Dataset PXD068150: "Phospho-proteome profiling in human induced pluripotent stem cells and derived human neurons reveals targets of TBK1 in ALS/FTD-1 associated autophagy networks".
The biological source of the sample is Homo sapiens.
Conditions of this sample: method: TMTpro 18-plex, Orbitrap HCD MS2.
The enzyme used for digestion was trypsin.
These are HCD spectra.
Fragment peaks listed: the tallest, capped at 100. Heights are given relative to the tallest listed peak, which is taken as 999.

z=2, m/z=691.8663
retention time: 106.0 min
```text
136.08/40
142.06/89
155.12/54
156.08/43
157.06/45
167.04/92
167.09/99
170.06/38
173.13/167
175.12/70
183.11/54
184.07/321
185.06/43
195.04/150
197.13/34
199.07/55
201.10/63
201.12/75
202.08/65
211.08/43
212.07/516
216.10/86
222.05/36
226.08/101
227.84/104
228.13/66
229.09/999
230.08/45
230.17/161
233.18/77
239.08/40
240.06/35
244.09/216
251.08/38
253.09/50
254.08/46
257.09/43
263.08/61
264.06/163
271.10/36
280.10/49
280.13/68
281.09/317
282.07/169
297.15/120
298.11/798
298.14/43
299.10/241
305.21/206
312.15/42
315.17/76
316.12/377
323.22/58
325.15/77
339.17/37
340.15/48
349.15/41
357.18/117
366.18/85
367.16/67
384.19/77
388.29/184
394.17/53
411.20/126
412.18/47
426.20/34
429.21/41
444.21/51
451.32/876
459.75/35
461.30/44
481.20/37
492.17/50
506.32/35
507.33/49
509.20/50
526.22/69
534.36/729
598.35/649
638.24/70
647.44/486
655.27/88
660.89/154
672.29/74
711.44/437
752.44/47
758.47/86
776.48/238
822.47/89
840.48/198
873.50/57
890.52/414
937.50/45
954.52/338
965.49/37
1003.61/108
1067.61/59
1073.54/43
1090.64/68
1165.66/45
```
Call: NNSLNELM(+15.99)K(+304.21)
Estimated confidence: 99%
Lower-ranked matches: n/a
Chemical formula: C51[13C]7H100N14[15N]2O20S | Monoisotopic mass: 1381.7196 Da | Matched intensity: 71% | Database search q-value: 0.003 | From protein: Protein strawberry notch homolog 1 (SBNO1, A3KN83) | Position in protein: 160-168 | Organism: Homo sapiens
Explained peaks: 173.13: int(SL-CO), 183.11: int(SL-H2O), 184.07: int(NS-H2O), 201.10: a2, 201.12: int(SL), 202.08: int(NS), 211.08: b2-H2O, 212.07: b2-NH3, 216.10: int(NE-CO), 226.08: int(NE-H2O), 228.13: int(LN), 229.09: b2, 244.09: int(NE), 297.15: int(NSL-H2O), 298.11: b3-H2O, 299.10: b3-NH3, 305.21: cleaved tag, 315.17: int(NSL), 316.12: b3, 339.17: int(LNE-H2O), 357.18: int(LNE), 411.20: b4-H2O, 412.18: b4-NH3, 429.21: b4, 444.21: int(SLNE), 451.32: y1, 526.22: b5-NH3, 534.36: y2-CH4SO, 598.35: y2, 647.44: y3-CH4SO, 655.27: b6-NH3, 672.29: b6, 711.44: y3, 776.48: y4-CH4SO, 822.47: y4-H2O, 840.48: y4, 890.52: y5-CH4SO, 937.50: y5-NH3, 954.52: y5, 1003.61: y6-CH4SO, 1067.61: y6, 1090.64: y7-CH4SO